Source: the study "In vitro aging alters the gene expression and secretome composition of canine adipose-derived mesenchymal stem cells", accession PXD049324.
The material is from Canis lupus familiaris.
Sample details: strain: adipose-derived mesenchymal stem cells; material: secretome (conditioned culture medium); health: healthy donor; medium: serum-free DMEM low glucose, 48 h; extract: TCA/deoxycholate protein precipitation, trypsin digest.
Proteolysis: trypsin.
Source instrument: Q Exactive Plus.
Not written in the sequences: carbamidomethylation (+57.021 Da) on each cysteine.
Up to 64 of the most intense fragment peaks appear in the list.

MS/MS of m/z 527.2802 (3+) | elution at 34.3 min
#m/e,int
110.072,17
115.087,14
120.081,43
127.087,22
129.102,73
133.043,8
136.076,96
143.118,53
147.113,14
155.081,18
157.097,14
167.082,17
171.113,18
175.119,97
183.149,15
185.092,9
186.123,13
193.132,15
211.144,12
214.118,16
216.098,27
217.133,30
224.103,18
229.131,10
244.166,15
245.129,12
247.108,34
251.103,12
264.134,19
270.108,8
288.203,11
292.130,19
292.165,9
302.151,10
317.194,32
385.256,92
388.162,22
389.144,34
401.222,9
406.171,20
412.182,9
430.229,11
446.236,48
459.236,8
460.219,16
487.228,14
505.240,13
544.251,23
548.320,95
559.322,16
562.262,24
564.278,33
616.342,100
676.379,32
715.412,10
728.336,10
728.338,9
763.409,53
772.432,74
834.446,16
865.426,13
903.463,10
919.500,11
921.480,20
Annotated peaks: 175.12 y1; 317.19 y3; 446.24 y4; 559.32 y5; 616.34 y6; 715.41 y7; 772.43 y8; 919.50 y9; 430.23 y13 3+; 292.17 b2; 564.28 b5; 865.43 b8; 229.13 y2-NH3; 214.12 internal GVG; 302.15 internal PFG; 401.22 internal PFGV; 460.22 internal SQPF; 120.08 immonium F; 136.08 immonium Y
ID: YKGSQPFGVGLEAAR, 0.99
Formula: C71H110N20O21
Precursor mass error: +2.1 ppm
Backbone bonds with an ion: 10 of 14
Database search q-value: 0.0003
Protein's organism: Canis lupus